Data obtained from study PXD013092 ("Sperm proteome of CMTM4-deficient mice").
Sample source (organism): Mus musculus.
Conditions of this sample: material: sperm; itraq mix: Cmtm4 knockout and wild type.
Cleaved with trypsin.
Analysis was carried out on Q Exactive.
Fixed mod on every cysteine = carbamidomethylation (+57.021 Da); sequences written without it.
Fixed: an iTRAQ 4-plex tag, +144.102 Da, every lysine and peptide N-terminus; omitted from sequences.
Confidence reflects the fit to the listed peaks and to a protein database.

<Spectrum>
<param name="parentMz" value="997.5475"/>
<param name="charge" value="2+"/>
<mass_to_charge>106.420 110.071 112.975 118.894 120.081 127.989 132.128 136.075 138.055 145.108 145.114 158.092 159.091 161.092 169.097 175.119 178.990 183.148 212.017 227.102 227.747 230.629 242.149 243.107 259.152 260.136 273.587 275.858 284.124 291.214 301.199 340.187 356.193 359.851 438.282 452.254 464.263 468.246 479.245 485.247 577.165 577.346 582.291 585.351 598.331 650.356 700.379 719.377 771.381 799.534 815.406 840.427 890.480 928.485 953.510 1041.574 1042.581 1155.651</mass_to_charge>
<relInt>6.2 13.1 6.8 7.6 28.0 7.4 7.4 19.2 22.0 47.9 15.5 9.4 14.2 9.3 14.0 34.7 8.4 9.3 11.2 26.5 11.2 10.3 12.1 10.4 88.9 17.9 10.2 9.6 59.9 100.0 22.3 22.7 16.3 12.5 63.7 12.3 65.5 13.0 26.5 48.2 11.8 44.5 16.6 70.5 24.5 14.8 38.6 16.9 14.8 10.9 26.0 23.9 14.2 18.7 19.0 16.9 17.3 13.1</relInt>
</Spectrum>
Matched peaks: 291.214 y1, 438.282 y2, 585.351 y3, 700.379 y4, 815.406 y5, 928.485 y6, 1041.574 y7, 259.152 b1, 485.247 b3, 598.331 b4, 840.427 b6, 953.510 b7, 227.102 internal PE, 242.149 internal LQ, 243.107 internal QN, 340.187 internal PEL, 356.193 internal LQN, 468.246 internal PELQ, 582.291 internal PELQN, 120.081 imm F, 145.108 intact tag, 1042.581 y7 iso1
ID: NPELQNLLLDDFFK
Est. probability: 99%
Other contenders: none in contention
Mods: only the fixed ones | Formula: C87[13C]6H144N20[15N]2O26 | Theoretical neutral mass: 1993.0764 Da | Explained intensity: 55% | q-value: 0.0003 | Source protein: 6-phosphogluconate dehydrogenase, decarboxylating (Pgd, Q9DCD0) | Protein's organism: Mus musculus